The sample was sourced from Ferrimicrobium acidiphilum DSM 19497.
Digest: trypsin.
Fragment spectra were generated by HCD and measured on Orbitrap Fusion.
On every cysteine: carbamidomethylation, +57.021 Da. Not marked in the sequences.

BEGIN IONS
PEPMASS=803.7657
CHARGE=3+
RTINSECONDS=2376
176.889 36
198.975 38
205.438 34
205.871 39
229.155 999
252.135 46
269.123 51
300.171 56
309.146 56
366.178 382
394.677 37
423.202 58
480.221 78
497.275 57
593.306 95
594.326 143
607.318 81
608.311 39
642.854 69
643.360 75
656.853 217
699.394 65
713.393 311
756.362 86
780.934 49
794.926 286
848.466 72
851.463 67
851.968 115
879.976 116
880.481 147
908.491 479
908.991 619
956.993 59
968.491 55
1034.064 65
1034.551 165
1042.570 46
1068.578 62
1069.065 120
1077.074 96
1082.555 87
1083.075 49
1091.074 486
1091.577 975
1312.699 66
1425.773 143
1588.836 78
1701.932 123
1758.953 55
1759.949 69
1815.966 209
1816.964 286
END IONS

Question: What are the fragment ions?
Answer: 229.155 y2 +PI, 497.275 y5 +PGN, 594.326 y6 +P, 300.171 b2 +WL, 1042.570 b9, 607.318 b11++ +GN, 1312.699 b12 +V, 656.853 b12++, 1425.773 b13 +I, 713.393 b13++, 1588.836 b14 +Y, 794.926 b14++, 1701.932 b15 +L, 851.463 b15++, 1758.953 b16 +G, 879.976 b16++, 1815.966 b17 +G, 908.491 b17++, 1034.064 b20++ +PPG, 1091.074 b21++ +N, 1082.555 b10-NH3, 252.135 int. GPP, 269.123 int. PGN, 366.178 int. PPGN, 851.968 b15++ iso1, 880.481 b16++ iso1, 908.991 b17++ iso1, 1091.577 b21++ iso1, 1759.949 b16 iso1, 1816.964 b17 iso1

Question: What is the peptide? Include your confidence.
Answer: WLVQALHGHGNVIYLGGPPGNPI (99%)

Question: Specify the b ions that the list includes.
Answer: b2, b9, b11, b12, b13, b14, b15, b16, b17, b20 and b21.

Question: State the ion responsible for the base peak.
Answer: That's y2 at m/z 229.155, in other words the last 2 residues (PI), charge 1+.

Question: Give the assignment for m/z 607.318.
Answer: For m/z 607.318, the assignment is b11++: the first 11 residues (WLVQALHGHGN), charge 2+.

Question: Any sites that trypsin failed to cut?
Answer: It has none.